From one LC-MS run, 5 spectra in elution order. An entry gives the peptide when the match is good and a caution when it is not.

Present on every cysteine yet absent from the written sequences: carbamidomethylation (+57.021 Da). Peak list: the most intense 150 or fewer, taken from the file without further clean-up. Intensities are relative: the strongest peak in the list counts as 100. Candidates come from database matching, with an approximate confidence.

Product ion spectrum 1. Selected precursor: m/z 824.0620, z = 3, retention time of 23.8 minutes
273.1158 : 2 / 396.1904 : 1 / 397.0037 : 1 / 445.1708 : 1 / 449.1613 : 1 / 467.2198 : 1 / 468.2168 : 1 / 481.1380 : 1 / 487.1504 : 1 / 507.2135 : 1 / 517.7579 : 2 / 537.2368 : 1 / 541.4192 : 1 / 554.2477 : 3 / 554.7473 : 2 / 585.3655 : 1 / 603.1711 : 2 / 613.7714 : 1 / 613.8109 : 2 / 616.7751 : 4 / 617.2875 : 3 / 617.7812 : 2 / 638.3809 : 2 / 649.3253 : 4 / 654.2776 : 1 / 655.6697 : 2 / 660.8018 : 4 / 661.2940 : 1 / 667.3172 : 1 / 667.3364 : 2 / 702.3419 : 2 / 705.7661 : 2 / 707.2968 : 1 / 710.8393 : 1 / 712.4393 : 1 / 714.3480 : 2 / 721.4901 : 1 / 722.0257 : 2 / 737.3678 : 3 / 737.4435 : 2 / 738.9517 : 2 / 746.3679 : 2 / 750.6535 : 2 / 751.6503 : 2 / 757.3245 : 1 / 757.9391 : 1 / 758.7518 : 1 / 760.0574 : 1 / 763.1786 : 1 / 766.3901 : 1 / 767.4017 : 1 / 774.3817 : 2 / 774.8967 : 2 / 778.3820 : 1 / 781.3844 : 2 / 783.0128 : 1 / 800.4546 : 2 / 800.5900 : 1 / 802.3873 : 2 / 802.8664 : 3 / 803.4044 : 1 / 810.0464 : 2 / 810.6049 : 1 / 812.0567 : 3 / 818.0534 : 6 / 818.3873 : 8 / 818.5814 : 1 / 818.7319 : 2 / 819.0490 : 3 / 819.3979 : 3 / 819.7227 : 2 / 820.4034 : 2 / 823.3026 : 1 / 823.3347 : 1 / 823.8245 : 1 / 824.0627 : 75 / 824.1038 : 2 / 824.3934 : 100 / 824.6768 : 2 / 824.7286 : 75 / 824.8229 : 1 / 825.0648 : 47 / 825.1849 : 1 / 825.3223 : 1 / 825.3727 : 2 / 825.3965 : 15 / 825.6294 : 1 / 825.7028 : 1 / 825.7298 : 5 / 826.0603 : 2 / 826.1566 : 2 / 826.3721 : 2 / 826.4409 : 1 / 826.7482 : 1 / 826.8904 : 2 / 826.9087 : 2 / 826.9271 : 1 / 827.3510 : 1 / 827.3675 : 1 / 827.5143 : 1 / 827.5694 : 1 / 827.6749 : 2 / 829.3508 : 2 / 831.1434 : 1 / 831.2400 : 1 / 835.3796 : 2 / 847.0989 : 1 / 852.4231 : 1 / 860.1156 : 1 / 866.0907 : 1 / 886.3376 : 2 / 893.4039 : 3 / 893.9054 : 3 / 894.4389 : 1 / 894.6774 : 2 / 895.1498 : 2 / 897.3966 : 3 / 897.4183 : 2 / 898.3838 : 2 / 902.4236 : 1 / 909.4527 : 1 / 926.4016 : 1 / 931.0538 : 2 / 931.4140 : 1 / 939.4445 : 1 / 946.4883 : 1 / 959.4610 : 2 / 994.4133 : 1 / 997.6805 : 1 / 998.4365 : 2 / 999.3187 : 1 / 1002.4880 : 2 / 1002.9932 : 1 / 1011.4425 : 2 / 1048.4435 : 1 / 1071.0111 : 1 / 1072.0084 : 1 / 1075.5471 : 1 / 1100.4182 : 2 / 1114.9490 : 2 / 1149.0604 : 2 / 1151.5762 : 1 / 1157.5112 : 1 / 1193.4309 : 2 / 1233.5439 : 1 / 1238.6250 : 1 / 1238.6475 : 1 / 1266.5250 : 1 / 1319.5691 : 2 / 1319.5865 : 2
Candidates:
  ESIHSIQGSIVSPHTAATN[Deamidated]GGYSR (prob. 70%)
  another sequence or form (prob. 30%)
Peaks accounted for: 273.1158 (QGS internal), 467.2198 (b4), 517.7579 (b10-H2O++), 554.2477 (b5), 616.7751 (y12++), 649.3253 (b6-H2O), 654.2776 (y6), 667.3364 (b6), 714.3480 (y21+++), 766.3901 (y15++), 778.3820 (b7-NH3), 818.0534 (parent-H2O+++), 818.3873 (parent-H2O+++ 13C), 824.0627 (parent+++), 824.3934 (parent+++ 13C), 824.7286 (parent+++ 13C2), 825.0648 (parent+++ 13C3), 835.3796 (b8-NH3), 852.4231 (b8), 893.4039 (y18-H2O++), 893.9054 (y18-H2O++ 13C), 897.3966 (y9), 902.4236 (y18++), 939.4445 (b9), 998.4365 (y10), 1002.4880 (y20++), 1002.9932 (y20++ 13C), 1071.0111 (y21++), 1151.5762 (b11), 1238.6250 (b12), 1319.5865 (y13)

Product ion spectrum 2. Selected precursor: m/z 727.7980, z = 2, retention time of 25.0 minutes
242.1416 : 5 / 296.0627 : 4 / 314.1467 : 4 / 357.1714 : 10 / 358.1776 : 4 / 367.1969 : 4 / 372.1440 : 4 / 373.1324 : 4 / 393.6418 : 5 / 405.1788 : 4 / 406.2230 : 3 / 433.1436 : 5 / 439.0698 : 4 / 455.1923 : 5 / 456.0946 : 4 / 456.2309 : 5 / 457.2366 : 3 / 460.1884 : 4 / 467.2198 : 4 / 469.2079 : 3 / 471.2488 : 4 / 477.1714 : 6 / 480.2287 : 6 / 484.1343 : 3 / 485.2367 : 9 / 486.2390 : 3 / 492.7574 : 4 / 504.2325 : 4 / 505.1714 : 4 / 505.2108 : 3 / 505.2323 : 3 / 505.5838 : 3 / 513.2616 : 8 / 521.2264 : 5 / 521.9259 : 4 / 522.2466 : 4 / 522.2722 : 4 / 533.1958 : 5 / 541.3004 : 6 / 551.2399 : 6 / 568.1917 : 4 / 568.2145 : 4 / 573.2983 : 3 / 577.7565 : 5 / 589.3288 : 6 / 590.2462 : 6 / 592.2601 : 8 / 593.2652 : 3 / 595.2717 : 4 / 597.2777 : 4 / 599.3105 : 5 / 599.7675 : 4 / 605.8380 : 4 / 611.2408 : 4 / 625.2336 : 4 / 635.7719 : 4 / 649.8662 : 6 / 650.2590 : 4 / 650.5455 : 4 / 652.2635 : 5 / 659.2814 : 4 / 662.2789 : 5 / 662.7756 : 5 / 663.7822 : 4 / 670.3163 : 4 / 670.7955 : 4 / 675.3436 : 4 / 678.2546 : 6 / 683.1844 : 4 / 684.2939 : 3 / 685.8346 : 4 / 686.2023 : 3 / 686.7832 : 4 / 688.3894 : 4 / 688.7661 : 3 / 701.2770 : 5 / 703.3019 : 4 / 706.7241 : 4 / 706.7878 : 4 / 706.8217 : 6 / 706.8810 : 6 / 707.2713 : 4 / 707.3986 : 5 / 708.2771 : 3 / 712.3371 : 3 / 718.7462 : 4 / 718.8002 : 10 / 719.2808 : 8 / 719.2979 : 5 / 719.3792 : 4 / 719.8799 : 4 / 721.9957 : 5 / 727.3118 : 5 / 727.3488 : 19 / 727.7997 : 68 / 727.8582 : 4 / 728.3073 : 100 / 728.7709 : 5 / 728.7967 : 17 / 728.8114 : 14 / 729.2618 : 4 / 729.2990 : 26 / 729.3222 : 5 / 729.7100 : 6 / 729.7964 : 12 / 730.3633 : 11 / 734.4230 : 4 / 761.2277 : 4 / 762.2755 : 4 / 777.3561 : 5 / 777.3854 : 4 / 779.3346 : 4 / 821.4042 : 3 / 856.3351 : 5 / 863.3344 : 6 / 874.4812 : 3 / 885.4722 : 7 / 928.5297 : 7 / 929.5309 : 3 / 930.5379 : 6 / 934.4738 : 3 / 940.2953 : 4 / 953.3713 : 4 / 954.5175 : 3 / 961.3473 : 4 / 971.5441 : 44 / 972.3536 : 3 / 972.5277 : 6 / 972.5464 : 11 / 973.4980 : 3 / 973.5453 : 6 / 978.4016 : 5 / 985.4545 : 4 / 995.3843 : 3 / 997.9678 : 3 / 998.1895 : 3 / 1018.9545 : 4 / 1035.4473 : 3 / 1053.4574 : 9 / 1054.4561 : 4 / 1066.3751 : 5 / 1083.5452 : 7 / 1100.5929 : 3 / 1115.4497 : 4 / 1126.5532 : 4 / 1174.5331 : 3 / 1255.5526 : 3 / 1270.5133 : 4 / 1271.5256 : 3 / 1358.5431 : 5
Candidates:
  PSGCEFGQADMQK (prob. 40%)
  another sequence or form (prob. 60%)
Peaks accounted for: 635.7719 (y11++), 650.2590 (a6), 678.2546 (b6), 703.3019 (y6-NH3), 718.8002 (parent-H2O++), 719.2808 (parent-NH3++), 719.2979 (parent-H2O++ 13C), 727.7997 (parent++), 728.3073 (parent++ 13C), 728.8114 (parent++ 13C2), 777.3561 (y7), 863.3344 (b8), 1035.4473 (y9-H2O), 1053.4574 (y9), 1054.4561 (y9 13C), 1270.5133 (y11), 1271.5256 (y11 13C)

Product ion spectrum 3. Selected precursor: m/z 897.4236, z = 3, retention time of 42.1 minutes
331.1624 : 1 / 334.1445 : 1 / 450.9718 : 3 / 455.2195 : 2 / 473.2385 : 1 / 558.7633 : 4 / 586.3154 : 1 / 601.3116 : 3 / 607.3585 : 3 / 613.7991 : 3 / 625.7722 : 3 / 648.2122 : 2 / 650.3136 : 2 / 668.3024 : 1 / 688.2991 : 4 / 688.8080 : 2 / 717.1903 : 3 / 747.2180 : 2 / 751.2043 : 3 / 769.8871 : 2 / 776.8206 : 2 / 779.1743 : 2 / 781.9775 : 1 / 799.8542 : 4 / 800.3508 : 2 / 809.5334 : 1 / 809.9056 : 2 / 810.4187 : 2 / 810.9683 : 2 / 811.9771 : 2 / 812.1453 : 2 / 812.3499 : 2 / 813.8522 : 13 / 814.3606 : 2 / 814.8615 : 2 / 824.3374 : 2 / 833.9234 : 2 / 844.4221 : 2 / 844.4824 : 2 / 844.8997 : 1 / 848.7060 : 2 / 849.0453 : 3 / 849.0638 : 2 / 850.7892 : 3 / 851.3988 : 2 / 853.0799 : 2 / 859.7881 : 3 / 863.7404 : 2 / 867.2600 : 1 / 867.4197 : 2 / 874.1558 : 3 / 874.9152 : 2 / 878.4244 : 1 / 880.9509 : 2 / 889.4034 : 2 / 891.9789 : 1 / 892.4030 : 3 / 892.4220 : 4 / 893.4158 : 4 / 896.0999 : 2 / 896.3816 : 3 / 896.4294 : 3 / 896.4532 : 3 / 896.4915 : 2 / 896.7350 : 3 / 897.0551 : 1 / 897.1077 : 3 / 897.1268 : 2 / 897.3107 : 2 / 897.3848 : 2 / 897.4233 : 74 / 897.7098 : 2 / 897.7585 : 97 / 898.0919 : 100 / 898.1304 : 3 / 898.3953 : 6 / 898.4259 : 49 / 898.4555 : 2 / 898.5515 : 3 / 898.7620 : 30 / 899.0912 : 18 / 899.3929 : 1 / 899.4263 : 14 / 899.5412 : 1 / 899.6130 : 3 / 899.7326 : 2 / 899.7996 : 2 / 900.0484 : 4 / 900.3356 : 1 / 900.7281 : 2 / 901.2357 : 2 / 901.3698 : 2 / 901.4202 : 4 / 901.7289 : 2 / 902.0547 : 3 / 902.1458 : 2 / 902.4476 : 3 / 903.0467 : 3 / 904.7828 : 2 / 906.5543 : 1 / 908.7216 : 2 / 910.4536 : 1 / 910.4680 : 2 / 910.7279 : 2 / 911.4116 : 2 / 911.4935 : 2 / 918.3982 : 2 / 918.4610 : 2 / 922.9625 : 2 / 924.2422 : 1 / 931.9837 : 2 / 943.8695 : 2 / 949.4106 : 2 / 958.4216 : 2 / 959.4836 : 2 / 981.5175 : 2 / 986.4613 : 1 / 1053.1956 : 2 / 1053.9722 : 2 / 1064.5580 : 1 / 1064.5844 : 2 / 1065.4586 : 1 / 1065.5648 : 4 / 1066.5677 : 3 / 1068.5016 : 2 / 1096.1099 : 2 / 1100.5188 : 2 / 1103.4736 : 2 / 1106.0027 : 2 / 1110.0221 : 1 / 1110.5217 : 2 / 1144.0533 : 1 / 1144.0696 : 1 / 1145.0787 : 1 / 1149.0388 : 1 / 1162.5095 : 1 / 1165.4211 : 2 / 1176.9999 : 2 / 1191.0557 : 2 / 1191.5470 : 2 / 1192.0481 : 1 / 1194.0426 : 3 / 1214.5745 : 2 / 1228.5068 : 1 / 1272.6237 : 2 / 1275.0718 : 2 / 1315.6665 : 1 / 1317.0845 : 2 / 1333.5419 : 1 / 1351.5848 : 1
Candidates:
  CPFPSRPDN[Deamidated]GFVNHPANPVLYYK (prob. 35%)
  another sequence or form (prob. 65%)
Peaks accounted for: 473.2385 (y3), 586.3154 (y4), 601.3116 (y10++), 688.2991 (b12++), 809.9056 (y14++), 813.8522 (b14++), 814.3606 (b14++ 13C), 814.8615 (b14++ 13C2), 867.4197 (y15++), 889.4034 (b16-NH3++), 897.4233 (parent+++), 897.7585 (parent+++ 13C), 898.0919 (parent+++ 13C2), 898.4259 (parent+++ 13C3), 1064.5844 (y9), 1100.5188 (b20-H2O++), 1191.0557 (b21++), 1191.5470 (b21++ 13C), 1192.0481 (b21++ 13C2), 1315.6665 (y11)

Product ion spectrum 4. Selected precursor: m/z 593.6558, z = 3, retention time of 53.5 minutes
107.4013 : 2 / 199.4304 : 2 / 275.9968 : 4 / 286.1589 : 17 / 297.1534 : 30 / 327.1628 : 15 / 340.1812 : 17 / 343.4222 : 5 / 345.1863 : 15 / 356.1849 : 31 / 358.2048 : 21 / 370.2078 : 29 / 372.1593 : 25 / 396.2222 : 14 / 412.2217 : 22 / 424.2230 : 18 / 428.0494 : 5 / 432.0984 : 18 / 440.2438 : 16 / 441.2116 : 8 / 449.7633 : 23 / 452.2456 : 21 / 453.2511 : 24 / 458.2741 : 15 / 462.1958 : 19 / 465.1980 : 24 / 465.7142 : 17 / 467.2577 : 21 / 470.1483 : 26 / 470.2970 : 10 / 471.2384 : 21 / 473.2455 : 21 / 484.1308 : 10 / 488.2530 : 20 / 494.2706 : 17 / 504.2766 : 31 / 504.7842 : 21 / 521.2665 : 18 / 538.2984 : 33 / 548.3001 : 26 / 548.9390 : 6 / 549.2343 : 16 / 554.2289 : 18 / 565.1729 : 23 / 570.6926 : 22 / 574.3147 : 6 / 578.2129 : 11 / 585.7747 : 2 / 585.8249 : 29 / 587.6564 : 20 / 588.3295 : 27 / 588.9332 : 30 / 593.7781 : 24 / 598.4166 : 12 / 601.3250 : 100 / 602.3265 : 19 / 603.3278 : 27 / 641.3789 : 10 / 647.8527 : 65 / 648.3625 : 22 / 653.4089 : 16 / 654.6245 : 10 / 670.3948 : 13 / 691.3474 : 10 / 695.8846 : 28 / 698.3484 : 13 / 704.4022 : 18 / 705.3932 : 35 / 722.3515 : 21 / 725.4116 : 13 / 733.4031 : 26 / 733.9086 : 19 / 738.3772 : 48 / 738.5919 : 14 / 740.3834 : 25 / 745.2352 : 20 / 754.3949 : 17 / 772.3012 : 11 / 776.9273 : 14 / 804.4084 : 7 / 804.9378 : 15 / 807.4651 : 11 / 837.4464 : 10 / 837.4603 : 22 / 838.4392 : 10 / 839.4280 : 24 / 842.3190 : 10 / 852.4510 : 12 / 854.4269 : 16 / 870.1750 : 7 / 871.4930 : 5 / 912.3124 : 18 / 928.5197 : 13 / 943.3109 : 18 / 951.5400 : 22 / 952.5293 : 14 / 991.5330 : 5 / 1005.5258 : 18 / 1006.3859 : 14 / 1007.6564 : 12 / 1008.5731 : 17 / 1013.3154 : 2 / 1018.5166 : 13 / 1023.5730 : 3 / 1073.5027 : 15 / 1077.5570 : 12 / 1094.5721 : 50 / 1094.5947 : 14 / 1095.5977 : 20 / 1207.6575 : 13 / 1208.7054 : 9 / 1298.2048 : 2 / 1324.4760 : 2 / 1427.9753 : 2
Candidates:
  GLGSGLSLSGIVHPELSR (prob. 50%)
  GLGSGLSLSGLVHPELSR (prob. 50%)
Peaks accounted for (best match): 297.1534 (b4-H2O), 358.2048 (y3-NH3), 467.2577 (b6-H2O), 504.2766 (y4), 587.6564 (parent-H2O+++), 601.3250 (y5), 602.3265 (y5 13C), 647.8527 (y12++), 695.8846 (y13-NH3++), 704.4022 (y13++), 738.3772 (y6), 754.3949 (b9-H2O), 804.9378 (y16++), 837.4603 (y7), 1023.5730 (b12-H2O), 1077.5570 (y10-NH3), 1094.5947 (y10), 1207.6575 (y11)

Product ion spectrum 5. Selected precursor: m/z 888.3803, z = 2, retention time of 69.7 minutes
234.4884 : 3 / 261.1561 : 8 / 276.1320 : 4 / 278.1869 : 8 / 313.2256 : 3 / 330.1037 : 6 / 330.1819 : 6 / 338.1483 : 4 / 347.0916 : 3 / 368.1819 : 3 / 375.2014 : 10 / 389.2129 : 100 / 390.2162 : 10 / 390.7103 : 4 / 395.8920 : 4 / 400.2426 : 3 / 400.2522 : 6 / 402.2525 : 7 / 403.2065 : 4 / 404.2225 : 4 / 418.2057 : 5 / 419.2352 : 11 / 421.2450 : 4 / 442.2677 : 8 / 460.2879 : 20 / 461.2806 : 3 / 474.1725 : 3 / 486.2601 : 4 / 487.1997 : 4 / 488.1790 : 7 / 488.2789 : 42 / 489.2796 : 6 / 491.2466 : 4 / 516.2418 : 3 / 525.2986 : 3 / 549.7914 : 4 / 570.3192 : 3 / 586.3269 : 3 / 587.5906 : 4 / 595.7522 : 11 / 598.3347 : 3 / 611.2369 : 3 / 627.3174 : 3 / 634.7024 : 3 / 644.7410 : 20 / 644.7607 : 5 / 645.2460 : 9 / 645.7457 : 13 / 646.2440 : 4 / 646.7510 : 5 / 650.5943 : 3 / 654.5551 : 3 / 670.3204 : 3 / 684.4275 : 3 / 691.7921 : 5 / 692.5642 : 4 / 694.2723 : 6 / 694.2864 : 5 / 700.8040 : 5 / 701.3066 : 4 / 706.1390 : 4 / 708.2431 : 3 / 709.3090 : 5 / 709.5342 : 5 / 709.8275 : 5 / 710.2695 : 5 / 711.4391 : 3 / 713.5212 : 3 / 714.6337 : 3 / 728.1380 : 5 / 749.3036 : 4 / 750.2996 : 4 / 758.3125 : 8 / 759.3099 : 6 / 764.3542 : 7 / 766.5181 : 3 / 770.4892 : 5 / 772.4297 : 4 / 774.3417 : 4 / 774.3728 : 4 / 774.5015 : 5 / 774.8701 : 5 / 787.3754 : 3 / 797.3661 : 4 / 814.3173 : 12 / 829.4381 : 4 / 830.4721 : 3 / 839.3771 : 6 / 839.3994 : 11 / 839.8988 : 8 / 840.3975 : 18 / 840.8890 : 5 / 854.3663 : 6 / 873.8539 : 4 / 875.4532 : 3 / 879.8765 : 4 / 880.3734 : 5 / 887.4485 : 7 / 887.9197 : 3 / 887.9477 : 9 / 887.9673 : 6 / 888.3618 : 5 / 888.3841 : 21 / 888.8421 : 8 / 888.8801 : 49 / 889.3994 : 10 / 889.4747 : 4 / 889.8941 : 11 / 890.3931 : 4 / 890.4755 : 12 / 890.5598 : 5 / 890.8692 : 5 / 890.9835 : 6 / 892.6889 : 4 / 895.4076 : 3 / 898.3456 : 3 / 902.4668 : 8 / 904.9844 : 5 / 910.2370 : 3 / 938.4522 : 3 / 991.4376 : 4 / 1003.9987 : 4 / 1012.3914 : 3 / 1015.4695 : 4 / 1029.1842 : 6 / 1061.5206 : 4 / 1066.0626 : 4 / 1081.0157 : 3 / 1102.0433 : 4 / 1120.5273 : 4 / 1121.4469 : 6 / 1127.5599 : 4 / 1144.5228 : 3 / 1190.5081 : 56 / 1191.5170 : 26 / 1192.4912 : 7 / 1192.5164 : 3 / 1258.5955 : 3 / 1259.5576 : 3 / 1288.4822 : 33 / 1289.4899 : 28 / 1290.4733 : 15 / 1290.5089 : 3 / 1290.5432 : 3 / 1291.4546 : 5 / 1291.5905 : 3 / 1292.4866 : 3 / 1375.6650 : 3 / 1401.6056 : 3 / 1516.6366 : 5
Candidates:
  IFQVPS[Phospho]EMTEDIMR (prob. 40%)
  another sequence or form (prob. 60%)
Peaks accounted for: 261.1561 (b2), 276.1320 (FQ internal), 375.2014 (FQV internal), 389.2129 (b3), 390.2162 (b3 13C), 419.2352 (y3), 460.2879 (a4), 488.2789 (b4), 489.2796 (b4 13C), 595.7522 (y10-H3PO4++), 644.7607 (y10++), 694.2864 (y11++), 709.3090 (y12-H3PO4++), 749.3036 (y12-H2O++), 758.3125 (y12++), 764.3542 (y6), 839.3994 (parent-H3PO4++), 839.8988 (parent-H3PO4++ 13C), 879.8765 (parent-NH3++), 880.3734 (parent-NH3++ 13C), 888.3841 (parent++), 895.4076 (y7), 1012.3914 (b8), 1015.4695 (b9-H3PO4), 1144.5228 (b10-H3PO4), 1190.5081 (y10-H3PO4), 1191.5170 (y10-H3PO4 13C), 1192.5164 (y10-H3PO4 13C2), 1259.5576 (b11-H3PO4), 1288.4822 (y10), 1289.4899 (y10 13C)

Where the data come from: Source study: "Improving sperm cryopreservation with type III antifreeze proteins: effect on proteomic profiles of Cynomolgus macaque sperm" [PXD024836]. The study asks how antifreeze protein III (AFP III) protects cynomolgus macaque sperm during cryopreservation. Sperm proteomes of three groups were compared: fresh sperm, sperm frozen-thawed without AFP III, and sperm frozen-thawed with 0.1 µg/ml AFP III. Sample conditions: organism: Macaca fascicularis; material: sperm. Digest: trypsin. Instrument used: timsTOF Pro.